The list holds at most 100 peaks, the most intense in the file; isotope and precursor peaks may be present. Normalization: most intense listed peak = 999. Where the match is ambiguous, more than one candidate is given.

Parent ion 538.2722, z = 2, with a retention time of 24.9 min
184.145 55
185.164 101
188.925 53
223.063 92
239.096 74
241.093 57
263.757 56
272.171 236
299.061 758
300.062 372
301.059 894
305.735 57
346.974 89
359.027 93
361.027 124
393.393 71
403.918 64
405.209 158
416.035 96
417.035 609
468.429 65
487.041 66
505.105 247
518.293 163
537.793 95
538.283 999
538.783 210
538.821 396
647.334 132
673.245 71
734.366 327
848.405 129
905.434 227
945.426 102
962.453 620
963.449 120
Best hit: LGGNSELTER
Estimated confidence: 0.99
Formula: C43H74N14O18; Precursor error: -0.7 ppm; Intensity explained: 24%; Backbone bonds with an ion: 7 of 9; Source protein: 6-phosphofructo-2-kinase 1-like protein (CTHT_0008350, G0S011); Location: 436-445
Ions assigned: y3 405.209, y4 518.293, y5 647.334, y6 734.366, y7 848.405, y8 905.434, y9 962.453, y9-NH3 945.426, y9 isotope 963.449

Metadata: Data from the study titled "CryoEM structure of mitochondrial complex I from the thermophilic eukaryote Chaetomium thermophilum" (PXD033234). The sample material stems from Thermochaetoides thermophila. Proteins were subjected to digestion with trypsin. The mass spectrometer used was Orbitrap Fusion Lumos, with HCD as the fragmentation method.